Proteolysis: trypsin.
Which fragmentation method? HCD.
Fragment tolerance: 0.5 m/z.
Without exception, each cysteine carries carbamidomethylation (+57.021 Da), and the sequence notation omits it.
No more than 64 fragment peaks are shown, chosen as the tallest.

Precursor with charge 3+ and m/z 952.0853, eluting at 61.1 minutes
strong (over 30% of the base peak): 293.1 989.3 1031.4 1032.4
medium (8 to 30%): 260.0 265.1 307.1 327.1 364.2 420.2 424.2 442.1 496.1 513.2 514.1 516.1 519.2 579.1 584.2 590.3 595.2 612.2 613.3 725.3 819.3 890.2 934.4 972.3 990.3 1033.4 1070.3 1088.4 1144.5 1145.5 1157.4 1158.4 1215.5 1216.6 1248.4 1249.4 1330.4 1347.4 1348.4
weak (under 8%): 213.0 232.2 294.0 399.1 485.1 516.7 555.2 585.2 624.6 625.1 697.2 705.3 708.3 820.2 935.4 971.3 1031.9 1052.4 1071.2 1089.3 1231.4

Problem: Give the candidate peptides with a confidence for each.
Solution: VTGEEEDNDVCVYEALPDNDAVLCK
Confidence: 99%

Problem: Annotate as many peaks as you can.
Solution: y9 (1031.4), b9 (989.3), b10 (1088.4), y2 (307.1), b5 (516.1), y3 (420.2), b9+i (990.3), y5 (590.3), y7 (819.3), y8 (934.4), b12 (1347.4), b9-NH3 (972.3), b11 (1248.4), b12+i (1348.4), y10 (1144.5), y4 (519.2), y4²⁺ (260.0), b12-NH3 (1330.4), y10+i (1145.5), y11 (1215.5), b10-H2O (1070.3), y9²⁺ (516.7), b9-H2O (971.3), b10+i (1089.3), b11-NH3 (1231.4), b10-H2O+i (1071.2), y8+i (935.4), b11²⁺ (624.6), y6 (705.3)

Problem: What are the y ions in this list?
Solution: y2, y3, y4, y5, y6, y7, y8, y9, y10 and y11.